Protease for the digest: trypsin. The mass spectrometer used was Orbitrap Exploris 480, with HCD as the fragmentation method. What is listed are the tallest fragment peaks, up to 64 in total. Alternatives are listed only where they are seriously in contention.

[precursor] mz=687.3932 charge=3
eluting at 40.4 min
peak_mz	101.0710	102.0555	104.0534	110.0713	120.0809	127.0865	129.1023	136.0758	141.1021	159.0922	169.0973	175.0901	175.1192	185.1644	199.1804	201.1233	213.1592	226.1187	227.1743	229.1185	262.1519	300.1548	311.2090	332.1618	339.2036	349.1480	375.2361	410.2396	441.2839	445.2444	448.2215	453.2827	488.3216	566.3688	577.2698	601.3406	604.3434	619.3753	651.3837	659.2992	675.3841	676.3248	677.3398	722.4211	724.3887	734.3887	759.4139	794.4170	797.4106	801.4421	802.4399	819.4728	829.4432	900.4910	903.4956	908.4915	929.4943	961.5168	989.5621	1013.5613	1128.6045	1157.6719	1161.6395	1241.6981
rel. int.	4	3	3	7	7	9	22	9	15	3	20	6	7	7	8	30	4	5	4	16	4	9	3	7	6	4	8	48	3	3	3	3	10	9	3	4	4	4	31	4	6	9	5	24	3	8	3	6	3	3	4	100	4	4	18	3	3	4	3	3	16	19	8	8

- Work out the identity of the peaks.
  175.1192 (y1) | 262.1519 (y2) | 375.2361 (y3) | 488.3216 (y4) | 651.3837 (y5) | 722.4211 (y6) | 819.4728 (y7) | 410.2396 (y7^2) | 1157.6719 (y11) | 229.1185 (b2) | 300.1548 (b3) | 577.2698 (b5) | 676.3248 (b6) | 903.4956 (b8) | 1128.6045 (b11) | 1241.6981 (b12) | 802.4399 (y7-NH3) | 659.2992 (b6-NH3) | 201.1233 (a2) | 141.1021 (internal PA-CO) | 169.0973 (internal PA) | 199.1804 (internal IL-CO) | 226.1187 (internal PAG) | 227.1743 (internal IL) | 332.1618 (internal PAY) | 339.2036 (internal PAGI) | 441.2839 (internal NVKV) | 445.2444 (internal IPAY) | 448.2215 (internal AYNV) | 136.0758 (Y immonium)

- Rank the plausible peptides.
  DIAYNVKVPAGIPAYILSR
Confidence: secure

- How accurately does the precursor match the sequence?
  With a calculated m/z of 687.3895, the error comes to +5.4 ppm.